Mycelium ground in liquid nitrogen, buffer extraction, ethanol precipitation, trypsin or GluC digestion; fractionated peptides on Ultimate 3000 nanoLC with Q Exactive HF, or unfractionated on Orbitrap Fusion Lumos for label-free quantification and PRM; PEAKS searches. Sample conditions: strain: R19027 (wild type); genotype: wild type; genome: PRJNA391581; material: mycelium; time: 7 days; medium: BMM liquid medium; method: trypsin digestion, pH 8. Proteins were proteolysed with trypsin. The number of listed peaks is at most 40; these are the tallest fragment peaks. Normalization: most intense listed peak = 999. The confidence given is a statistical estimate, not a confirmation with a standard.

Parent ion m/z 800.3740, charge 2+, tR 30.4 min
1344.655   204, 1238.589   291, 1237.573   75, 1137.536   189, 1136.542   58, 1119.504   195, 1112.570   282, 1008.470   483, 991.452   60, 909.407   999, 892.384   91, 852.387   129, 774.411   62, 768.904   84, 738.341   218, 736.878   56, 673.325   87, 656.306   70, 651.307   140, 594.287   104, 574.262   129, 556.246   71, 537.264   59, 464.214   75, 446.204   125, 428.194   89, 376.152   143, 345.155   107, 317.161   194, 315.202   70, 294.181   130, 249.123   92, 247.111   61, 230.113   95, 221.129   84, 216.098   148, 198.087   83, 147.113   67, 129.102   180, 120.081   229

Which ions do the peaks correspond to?
120.081 immonium F, 129.102 y_1-H2O, 147.113 y_1, 198.087 b_3-H2O, 216.098 b_3, 221.129 internal TF-CO, 230.113 internal TQ, 249.123 internal TF, 294.181 y_2, 345.155 b_4-H2O, 446.204 b_5-H2O, 464.214 b_5, 537.264 y_5, 574.262 b_6-H2O, 594.287 y_6, 651.307 y_7, 673.325 b_7-H2O, 738.341 y_8, 852.387 y_9, 892.384 y_10-NH3, 909.407 y_10, 991.452 y_11-NH3, 1008.470 y_11, 1119.504 y_12-NH3, 1136.542 y_12, 1237.573 y_13

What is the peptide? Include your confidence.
{"GGTFTQVGNSGGGGEFK": "99%"}

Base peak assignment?
m/z 909.407 corresponds to y_10, i.e. the last 10 residues (GNSGGGGEFK), charge 1+.

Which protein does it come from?
Nop domain-containing protein (SMACR_04301, A0A8S9A1L3), residues 577 to 593.

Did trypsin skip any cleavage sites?
No missed cleavages.